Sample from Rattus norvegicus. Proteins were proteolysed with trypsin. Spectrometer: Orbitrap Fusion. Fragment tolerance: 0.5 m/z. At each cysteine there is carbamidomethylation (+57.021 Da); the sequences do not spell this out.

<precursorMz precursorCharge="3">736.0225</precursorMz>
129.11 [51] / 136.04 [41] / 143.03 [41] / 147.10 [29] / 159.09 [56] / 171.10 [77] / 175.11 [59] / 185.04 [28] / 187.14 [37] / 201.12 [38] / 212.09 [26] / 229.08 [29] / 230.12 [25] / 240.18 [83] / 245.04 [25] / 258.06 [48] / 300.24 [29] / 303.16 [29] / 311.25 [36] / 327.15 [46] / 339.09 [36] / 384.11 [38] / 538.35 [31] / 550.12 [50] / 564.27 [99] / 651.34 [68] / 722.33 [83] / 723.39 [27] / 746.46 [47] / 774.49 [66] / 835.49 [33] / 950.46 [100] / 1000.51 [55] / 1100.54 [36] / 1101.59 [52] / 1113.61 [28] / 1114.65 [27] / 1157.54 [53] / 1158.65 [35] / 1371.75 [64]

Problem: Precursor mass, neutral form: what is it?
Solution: 2205.046 Da, i.e. (m/z − 1.00728) × 3.

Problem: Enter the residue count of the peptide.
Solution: Number of residues: 20.

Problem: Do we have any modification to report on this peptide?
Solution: Yes, acetylation on the N-terminus.

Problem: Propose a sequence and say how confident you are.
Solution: (ac)-TTYRPLPNDGVDLATSCGAR (confidence 0.99)

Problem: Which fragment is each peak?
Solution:
175.11 y1 +R
303.16 y3 +GA
550.12 y5 +SC
651.34 y6 +T
722.33 y7 +A
835.49 y8 +L
950.46 y9 +D
245.04 b2 +(ac)-TT
564.27 b4 +YR
774.49 b6 +PL
1100.54 b9 +PND
1157.54 b10 +G
1371.75 b12 +VD
229.08 y2-NH3
136.04 imm. Y
723.39 y7 iso1
1158.65 b10 iso1

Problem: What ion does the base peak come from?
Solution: The ion at m/z 950.46 is y9, corresponding to the last 9 residues (DLATSCGAR), charge 1+.

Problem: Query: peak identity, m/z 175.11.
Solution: That peak, m/z 175.11, is y1: the last residue (R), charge 1+.

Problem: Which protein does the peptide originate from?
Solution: Signal-induced proliferation-associated 1 like 3 (Sipa1l3, F1LYG2), residues 2 to 21.

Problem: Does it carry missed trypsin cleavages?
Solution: No.